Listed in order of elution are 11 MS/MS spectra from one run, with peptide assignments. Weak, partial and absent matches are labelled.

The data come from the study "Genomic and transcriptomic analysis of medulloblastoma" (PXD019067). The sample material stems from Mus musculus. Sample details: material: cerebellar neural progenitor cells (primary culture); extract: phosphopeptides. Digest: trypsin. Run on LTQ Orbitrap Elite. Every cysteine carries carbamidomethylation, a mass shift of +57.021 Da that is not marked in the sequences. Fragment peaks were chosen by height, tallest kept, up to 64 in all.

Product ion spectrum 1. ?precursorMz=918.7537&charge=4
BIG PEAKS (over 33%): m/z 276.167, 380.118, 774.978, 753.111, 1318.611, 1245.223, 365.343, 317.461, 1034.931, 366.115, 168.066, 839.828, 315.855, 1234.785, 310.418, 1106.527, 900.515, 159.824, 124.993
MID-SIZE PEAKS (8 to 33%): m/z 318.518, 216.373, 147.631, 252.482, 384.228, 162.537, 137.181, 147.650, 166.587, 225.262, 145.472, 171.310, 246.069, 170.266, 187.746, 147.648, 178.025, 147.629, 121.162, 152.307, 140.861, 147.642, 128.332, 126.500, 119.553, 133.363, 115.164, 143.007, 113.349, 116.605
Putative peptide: no confident match
Neutral mass: 3670.986 Da

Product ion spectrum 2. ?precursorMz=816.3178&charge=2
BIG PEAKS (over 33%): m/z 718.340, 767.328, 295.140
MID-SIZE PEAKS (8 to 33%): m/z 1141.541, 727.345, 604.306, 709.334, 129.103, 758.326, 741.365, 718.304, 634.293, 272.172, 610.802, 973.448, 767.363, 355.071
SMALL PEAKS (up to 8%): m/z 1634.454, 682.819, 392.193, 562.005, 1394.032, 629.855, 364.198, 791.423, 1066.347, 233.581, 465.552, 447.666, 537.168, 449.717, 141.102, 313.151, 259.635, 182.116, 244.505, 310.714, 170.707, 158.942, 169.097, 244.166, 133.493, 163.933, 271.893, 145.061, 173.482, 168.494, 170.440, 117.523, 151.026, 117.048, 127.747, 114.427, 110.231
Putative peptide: no reliable match
Neutral mass: 1630.621 Da

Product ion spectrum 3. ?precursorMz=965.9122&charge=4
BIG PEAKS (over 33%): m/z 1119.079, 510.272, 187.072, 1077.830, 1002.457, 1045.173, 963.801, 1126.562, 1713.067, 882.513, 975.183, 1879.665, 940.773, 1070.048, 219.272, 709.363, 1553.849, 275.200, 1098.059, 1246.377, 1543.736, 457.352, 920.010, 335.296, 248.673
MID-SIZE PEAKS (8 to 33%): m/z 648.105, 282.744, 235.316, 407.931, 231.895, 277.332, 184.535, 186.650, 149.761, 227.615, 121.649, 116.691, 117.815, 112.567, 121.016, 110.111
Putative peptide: DAGECGSVGEAS[+79.9663]EES[+79.9663]PSAAHQWRPHADAQKPSPVR
Confidence: outside chance
Next best: DAGECGS[+79.9663]VGEASEES[+79.9663]PSAAHQWRPHADAQKPSPVR (outside chance)
Too few site-determining ions to place the modification firmly.
Neutral mass: 3859.620 Da
Ion assignments, taking the likeliest candidate: y(8) (882.513); y(19)²⁺ (1070.048); b(2) (187.072); y(28)-H3PO4²⁺ (1543.736)

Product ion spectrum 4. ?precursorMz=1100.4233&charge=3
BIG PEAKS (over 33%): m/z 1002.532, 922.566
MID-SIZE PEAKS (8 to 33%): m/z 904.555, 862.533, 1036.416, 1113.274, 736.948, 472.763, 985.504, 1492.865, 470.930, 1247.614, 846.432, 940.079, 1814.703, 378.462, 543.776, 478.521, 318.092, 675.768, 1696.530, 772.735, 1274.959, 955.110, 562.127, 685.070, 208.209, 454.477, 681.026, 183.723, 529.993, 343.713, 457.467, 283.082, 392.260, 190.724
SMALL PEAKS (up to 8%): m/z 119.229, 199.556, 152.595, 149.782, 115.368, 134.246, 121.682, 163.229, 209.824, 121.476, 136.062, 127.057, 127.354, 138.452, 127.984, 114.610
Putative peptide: no peptide assigned
Neutral mass: 3298.248 Da

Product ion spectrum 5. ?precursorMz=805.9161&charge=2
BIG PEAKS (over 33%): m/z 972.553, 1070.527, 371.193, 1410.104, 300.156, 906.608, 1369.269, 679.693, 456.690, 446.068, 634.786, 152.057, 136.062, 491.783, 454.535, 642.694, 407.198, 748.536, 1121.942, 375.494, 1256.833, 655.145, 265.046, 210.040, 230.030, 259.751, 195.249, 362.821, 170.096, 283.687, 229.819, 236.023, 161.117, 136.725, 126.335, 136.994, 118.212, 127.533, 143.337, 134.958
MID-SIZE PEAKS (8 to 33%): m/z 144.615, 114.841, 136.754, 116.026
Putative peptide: not identified
Neutral mass: 1609.818 Da

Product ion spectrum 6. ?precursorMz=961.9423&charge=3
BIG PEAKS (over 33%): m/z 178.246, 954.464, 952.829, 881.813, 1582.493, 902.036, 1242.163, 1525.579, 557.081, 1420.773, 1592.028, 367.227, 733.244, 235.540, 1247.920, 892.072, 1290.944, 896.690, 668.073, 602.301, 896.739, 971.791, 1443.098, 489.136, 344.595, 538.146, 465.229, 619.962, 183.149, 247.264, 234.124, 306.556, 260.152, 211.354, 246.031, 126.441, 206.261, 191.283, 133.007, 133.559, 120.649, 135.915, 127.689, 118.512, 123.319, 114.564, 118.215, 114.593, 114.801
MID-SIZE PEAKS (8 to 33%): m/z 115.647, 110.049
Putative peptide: not identified
Neutral mass: 2882.805 Da

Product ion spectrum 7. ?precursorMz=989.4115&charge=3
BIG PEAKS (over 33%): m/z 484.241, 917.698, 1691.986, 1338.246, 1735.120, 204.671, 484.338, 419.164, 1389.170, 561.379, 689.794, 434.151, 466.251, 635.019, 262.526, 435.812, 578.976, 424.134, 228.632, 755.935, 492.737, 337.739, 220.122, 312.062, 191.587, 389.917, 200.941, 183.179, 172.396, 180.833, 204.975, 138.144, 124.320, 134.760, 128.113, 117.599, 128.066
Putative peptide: unidentified
Neutral mass: 2965.213 Da

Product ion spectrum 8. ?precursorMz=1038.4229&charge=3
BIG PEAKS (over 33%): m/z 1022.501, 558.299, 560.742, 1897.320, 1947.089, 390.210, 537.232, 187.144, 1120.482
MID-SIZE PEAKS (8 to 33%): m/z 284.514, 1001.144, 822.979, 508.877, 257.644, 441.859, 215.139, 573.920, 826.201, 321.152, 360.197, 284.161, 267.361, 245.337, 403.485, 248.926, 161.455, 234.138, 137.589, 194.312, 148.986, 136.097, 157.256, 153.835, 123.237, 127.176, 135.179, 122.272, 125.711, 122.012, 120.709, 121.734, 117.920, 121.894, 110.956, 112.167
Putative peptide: TISIDENM[+15.9949]EPS[+79.9663]PTGDFYPSPNS[+79.9663]PAAGSR
Confidence: outside chance
Next best: TIS[+79.9663]IDENM[+15.9949]EPSPTGDFYPSPNS[+79.9663]PAAGSR (outside chance); TISIDENM[+15.9949]EPS[+79.9663]PTGDFYPS[+79.9663]PNSPAAGSR (outside chance); TIS[+79.9663]IDENM[+15.9949]EPSPTGDFYPS[+79.9663]PNSPAAGSR (outside chance)
Too few site-determining ions to place the modification firmly.
Neutral mass: 3112.247 Da
Ion assignments, taking the likeliest candidate: y(4) (390.210); y(6) (558.299); y(11) (1120.482); y(11)²⁺ (560.742); b(2) (215.139); y(11)-H3PO4 (1022.501); b(3)-H2O (284.161); a(2) (187.144)

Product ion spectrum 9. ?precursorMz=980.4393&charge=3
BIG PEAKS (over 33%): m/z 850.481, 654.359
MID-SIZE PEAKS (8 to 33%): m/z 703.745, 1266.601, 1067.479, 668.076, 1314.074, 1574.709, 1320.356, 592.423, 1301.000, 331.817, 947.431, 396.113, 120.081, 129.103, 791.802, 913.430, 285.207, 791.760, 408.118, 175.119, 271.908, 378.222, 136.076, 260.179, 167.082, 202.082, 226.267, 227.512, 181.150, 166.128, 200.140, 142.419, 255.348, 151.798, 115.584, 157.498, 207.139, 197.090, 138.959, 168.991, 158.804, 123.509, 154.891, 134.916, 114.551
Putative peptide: unknown
Neutral mass: 2938.296 Da

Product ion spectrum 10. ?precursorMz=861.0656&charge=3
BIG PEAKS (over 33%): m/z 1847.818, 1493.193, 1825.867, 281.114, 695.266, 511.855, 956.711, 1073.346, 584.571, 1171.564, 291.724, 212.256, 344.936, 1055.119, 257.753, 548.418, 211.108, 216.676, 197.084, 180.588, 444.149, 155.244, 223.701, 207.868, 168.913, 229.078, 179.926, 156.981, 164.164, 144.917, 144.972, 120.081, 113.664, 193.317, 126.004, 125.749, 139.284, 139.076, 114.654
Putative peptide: unidentified
Neutral mass: 2580.175 Da

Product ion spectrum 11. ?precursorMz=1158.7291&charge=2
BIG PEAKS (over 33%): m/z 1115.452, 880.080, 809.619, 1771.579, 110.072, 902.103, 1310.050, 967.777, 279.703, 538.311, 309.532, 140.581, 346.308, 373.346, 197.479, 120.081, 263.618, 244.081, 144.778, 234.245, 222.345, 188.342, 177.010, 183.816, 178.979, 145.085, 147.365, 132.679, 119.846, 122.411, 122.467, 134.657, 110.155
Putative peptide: unidentified
Neutral mass: 2315.444 Da